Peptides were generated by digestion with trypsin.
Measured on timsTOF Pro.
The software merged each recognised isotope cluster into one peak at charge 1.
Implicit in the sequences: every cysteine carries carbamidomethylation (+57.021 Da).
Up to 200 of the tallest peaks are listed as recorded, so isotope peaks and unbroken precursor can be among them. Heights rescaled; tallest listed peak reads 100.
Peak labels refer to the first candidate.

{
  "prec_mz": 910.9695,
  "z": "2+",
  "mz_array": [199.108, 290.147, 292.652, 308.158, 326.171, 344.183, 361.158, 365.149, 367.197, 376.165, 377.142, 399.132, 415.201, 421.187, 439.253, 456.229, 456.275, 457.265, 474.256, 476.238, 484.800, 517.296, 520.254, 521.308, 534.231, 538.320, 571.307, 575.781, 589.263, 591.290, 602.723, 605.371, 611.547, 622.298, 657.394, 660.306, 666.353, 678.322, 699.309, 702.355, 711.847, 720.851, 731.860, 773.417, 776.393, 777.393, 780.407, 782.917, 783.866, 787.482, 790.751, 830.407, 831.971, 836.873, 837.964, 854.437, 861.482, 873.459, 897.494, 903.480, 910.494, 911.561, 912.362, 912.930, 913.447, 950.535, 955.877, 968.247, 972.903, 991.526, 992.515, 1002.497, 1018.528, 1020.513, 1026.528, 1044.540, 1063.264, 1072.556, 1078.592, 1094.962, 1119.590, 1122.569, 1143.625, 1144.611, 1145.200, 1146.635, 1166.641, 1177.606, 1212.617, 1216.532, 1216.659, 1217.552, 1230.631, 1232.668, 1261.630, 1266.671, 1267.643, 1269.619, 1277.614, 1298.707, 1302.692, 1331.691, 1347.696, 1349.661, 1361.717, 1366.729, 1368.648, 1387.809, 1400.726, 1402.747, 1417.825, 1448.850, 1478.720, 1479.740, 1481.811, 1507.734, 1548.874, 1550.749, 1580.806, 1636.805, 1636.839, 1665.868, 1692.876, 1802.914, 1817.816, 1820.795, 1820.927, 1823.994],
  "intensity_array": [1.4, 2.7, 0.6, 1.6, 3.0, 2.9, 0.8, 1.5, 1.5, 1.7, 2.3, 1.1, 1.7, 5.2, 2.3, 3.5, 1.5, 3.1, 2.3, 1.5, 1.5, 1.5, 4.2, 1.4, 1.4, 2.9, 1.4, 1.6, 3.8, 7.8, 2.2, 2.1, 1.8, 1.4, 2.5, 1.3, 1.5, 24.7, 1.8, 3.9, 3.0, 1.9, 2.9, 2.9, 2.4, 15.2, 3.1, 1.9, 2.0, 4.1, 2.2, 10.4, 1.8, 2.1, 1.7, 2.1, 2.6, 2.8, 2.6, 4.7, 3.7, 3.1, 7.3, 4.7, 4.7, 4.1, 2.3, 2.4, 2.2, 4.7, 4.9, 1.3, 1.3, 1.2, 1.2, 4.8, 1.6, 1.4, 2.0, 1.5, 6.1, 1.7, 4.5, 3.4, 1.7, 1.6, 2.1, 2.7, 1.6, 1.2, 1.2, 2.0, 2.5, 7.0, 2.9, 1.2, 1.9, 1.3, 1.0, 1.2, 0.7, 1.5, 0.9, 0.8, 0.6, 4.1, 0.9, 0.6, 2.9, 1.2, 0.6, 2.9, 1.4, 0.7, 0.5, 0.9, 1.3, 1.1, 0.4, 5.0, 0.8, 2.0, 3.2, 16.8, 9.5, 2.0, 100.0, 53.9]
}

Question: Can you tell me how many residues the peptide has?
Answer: A total of 16 residues.

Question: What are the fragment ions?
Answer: 290.147: y2 | 421.187: y3 | 520.254: y4 | 591.290: y5 | 678.322: y6 | 777.393: y7 | 991.526: y8 | 1119.590: y9 | 1232.668: y10 | 1347.696: y11 | 1478.720: y12 | 1636.805: y14 | 589.263: b6 | 702.355: b7 | 830.407: b8 | 1044.540: b9 | 1143.625: b10 | 1230.631: b11 | 1400.726: b13 | 660.306: y6-H2O | 456.229: b5-H2O | 1026.528: b9-H2O | 1212.617: b11-H2O | 1820.927: prec | 571.307: DLQK(hib) internal

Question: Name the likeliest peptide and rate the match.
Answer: ALSAMDLQK(hib)VSAVMDR [90%]

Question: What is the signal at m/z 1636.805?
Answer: That's y14 at m/z 1636.805, in other words the last 14 residues (SAMDLQKVSAVMDR), charge 1+.

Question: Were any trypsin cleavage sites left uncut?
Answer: No site was missed.

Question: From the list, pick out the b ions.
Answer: b6, b7, b8, b9, b10, b11 and b13.

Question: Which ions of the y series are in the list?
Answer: y2, y3, y4, y5, y6, y7, y8, y9, y10, y11, y12 and y14.